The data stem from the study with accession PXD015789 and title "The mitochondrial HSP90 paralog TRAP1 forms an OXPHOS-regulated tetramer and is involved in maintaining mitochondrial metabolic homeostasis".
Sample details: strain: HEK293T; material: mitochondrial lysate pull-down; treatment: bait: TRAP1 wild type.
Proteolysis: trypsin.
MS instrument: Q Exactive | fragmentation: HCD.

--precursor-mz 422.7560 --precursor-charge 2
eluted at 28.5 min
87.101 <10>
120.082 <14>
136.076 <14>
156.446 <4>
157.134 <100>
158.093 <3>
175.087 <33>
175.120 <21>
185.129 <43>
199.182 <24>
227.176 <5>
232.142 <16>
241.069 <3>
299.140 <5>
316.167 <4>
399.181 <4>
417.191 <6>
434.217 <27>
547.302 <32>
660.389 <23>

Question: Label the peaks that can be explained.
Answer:
175.120,y(1)
232.142,y(2)
434.217,y(3)
547.302,y(4)
660.389,y(5)
185.129,b(2)
158.093,y(1)-NH3
417.191,y(3)-NH3
157.134,a(2)
199.182,int(LL-CO)
227.176,int(LL)
316.167,int(LW(+15.99))

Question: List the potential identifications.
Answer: {"ALLLW(+15.99)GR": "fairly confident"}